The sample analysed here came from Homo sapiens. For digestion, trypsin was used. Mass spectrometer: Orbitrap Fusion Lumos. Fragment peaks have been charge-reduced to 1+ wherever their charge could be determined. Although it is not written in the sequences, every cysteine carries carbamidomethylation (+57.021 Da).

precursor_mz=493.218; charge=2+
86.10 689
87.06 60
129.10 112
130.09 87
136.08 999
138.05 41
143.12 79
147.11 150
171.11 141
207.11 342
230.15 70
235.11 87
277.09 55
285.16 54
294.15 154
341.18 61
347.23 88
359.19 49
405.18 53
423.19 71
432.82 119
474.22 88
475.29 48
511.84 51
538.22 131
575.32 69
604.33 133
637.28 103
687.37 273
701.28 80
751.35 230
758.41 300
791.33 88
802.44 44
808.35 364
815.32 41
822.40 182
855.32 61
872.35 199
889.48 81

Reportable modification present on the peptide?
Yes, the peptide is modified: oxidation on M7.

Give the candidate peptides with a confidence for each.
LGNYDEM[+15.9949]K (99%)

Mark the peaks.
136.08 = imm. Y | 86.10 = imm. L/I | 808.35 = y7-CH4SO | 872.35 = y7 | 294.15 = y2 | 147.11 = y1 | 171.11 = b2 | 538.22 = y4 | 129.10 = y1-H2O | 637.28 = y5-CH4SO | 474.22 = y4-CH4SO | 130.09 = y1-NH3 | 701.28 = y5 | 143.12 = a2 | 423.19 = y3 | 230.15 = y2-CH4SO | 855.32 = y7-NH3 | 87.06 = imm. N | 277.09 = EM[+15.9949] internal | 285.16 = b3 | 405.18 = y3-H2O | 359.19 = y3-CH4SO | 815.32 = y6

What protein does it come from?
AF4/FMR2 family member 2 (AFF2, P51816), residues 75 to 82; number of other genes with the same peptide: 2.

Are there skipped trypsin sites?
The peptide contains none.

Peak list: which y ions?
y1, y2, y3, y4, y5, y6 and y7.

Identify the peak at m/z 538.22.
At m/z 538.22 the ion is y4, which denotes the last 4 residues (DEMK), charge 1+.